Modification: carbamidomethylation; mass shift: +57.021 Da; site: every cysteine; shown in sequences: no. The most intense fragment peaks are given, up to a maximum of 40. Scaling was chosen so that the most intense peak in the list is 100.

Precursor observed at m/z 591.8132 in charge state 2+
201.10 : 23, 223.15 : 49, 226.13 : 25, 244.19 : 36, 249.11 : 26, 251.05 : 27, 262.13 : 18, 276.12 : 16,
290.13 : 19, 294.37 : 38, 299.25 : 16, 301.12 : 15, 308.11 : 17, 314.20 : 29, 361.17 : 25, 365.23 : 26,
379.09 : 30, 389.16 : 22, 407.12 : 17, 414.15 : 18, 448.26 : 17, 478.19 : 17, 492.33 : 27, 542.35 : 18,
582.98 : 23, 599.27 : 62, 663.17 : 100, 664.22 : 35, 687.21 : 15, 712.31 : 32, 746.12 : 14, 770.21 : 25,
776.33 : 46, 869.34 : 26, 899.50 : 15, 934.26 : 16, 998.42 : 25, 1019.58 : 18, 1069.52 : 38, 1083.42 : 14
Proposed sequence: VGSYIGQLAM[Oxidation]K
Match confidence: near certain, 99%
Formula: C52H87N13O16S | Calculated mass: 1181.6114 Da | Matched intensity: 47% | Bond coverage: 7 of 10 | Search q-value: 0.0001 | From protein: Benzaldehyde dehydrogenase YfmT (yfmT, O06478) | Protein positions: 235-245 | Neutral mass: 1181.612 Da
Explained peaks: 294.37 y2 +M[Oxidation]K; 365.23 y3 +A; 478.19 y4 +L; 663.17 y6 +GQ; 776.33 y7 +I; 1083.42 y10 +GSY; 542.35 y10(2+); 244.19 b3 +VGS; 407.12 b4 +Y; 276.12 y2-18; 226.13 b3-18; 389.16 b4-18; 1019.58 b10-17; 379.09 a4; 492.33 a5; 582.98 precursor-18(2+); 664.22 y6+i

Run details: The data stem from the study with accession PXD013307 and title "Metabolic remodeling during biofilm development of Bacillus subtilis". The specimen is from Bacillus subtilis subsp. subtilis NCIB 3610 = ATCC 6051 = DSM 10. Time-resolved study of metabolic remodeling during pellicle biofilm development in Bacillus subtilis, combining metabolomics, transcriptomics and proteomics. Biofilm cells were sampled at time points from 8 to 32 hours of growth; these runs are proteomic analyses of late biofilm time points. Sample conditions: strain: NCIB 3610; material: pellicle biofilm cells; time: 32 h. Proteins were cut into peptides with trypsin. Peptide fragmentation: HCD. Fragment tolerance: 0.5 m/z.